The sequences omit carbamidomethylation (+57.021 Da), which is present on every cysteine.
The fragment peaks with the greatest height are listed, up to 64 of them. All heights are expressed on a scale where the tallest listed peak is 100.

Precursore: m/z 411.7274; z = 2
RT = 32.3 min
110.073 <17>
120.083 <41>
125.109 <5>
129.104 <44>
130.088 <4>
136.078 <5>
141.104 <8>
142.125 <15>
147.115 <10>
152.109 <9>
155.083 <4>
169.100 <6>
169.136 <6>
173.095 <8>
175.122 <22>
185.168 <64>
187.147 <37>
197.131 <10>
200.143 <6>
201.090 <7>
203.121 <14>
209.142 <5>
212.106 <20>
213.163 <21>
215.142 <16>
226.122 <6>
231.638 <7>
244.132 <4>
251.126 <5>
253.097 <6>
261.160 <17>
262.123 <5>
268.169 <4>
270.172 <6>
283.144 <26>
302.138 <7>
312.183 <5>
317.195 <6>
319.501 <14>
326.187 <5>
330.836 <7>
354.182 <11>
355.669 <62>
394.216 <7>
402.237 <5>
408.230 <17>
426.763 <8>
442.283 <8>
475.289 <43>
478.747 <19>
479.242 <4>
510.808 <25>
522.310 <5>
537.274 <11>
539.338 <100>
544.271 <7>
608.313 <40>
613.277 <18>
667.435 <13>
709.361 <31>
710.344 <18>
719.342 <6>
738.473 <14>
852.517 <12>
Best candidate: LTAEFNK [99%]
Modifications: none
Formula: C37H59N9O12
Monoisotopic mass: 821.4283 Da
Intensity explained: 29%
Bond coverage: 6 of 6
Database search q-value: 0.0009
Measured neutral mass: 821.440 Da
Stretches of unproven order: none
Marked peaks: immonium F = 120.083, y1-H2O = 129.104, y1-NH3 = 130.088, y1 = 147.115, a2 = 187.147, b2-H2O = 197.131, b2 = 215.142, y2-NH3 = 244.132, y2 = 261.160, b3-H2O = 268.169, int(TAE) = 302.138, y3 = 408.230, y4 = 537.274, y5 = 608.313, y6 = 709.361

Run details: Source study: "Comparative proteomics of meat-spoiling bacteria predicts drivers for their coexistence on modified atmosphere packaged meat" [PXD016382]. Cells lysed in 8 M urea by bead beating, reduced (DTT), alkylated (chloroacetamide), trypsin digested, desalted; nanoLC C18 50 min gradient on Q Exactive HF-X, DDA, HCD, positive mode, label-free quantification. Digestion of the proteins employed trypsin. Run on Q Exactive HF-X, fragmented with HCD.